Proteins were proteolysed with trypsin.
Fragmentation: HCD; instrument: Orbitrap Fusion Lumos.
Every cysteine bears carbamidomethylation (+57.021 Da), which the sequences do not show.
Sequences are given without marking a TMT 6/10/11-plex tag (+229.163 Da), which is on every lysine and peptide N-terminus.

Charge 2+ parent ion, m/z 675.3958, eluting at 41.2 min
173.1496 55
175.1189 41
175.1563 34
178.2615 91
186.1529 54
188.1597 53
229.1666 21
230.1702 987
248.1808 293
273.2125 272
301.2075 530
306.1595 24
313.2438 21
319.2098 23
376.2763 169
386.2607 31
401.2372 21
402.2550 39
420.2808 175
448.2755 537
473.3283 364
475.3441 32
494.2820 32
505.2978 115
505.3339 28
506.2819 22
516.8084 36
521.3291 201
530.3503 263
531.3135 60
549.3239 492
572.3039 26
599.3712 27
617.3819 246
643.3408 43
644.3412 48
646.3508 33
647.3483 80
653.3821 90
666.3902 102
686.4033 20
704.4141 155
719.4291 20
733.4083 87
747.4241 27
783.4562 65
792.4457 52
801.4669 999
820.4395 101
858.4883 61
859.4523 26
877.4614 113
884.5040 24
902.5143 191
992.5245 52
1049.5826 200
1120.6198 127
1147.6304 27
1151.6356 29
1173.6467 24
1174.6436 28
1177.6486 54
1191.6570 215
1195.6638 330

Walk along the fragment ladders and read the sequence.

The precursor is at m/z 675.3958, its charge is 2+, and its neutral mass is 1348.777 Da.

The y series is read from the C-terminus and starts from water plus a proton (19.018):
y1 376.2763: +357.2585 = K(+229.16)
y2 473.3283: +97.0520 = P
y3 530.3503: +57.0220 = G
y4 617.3819: +87.0316 = S
y5 704.4141: +87.0322 = S
y6 801.4669: +97.0528 = P
y7 902.5143: +101.0474 = T
y8 1049.5826: +147.0683 = F
Last y ion to whole peptide (MH+): 300.20 = A with the terminal +229.16

b ladder, read from the N-terminal end, beginning with a proton (1.007):
b1 301.2075: +300.2002 = A with the terminal +229.16
b2 448.2755: +147.0680 = F
b3 549.3239: +101.0484 = T
b5 733.4083: +184.0844 = perhaps P + S (order unknown)
b6 820.4395: +87.0312 = S
b7 877.4614: +57.0219 = G
Delta (MH+ - H2O - last b): 454.31 = perhaps K(+229.16) + P (order unknown)

Match = AFTPSSGPK, mass (calc.) = 1348.776 Da.

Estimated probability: 0.99
Fragment assignments:
230.1702 intact tag
273.2125 a1
301.2075 b1
376.2763 y1
401.2372 y6^2+
420.2808 a2
448.2755 b2
473.3283 y2
521.3291 a3
530.3503 y3
531.3135 b3-18
549.3239 b3
599.3712 y4-18
617.3819 y4
666.3902 precursor-18^2+
686.4033 y5-18
704.4141 y5
733.4083 b5
783.4562 y6-18
792.4457 a6
801.4669 y6
820.4395 b6
859.4523 b7-18
877.4614 b7
884.5040 y7-18
902.5143 y7
1049.5826 y8